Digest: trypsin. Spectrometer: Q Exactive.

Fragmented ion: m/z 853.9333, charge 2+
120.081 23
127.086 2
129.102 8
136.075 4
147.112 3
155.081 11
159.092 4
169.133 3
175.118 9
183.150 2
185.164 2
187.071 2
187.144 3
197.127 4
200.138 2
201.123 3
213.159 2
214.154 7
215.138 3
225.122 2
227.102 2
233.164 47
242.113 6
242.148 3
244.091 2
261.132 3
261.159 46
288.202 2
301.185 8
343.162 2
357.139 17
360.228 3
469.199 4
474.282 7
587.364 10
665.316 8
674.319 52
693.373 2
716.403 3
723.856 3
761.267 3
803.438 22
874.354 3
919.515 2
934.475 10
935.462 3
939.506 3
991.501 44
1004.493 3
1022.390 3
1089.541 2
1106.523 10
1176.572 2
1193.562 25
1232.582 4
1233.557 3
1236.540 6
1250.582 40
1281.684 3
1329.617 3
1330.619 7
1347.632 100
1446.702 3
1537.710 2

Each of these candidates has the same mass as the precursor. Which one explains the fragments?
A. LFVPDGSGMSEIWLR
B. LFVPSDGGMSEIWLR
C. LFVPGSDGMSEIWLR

Pick C, LFVPGSDGMSEIWLR. Count of matched b and y ions: 15 for A, 15 for B and 17 for C.

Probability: 99%
Annotation: 120.081 is F immonium, 127.086 is internal PG-CO, 155.081 is internal PG, 159.092 is W immonium, 169.133 is internal VP-CO, 175.118 is y1, 197.127 is internal VP, 233.164 is a2, 242.113 is internal PGS, 261.159 is b2, 288.202 is y2, 357.139 is internal PGSD, 360.228 is b3, 474.282 is y3, 587.364 is y4, 665.316 is y12-H2O^2, 674.319 is y12^2, 716.403 is y5, 723.856 is y13^2, 803.438 is y6, 934.475 is y7, 991.501 is y8, 1106.523 is y9, 1193.562 is y10, 1232.582 is y11-H2O, 1233.557 is y11-NH3, 1250.582 is y11, 1329.617 is y12-H2O, 1330.619 is y12-NH3, 1347.632 is y12, 1446.702 is y13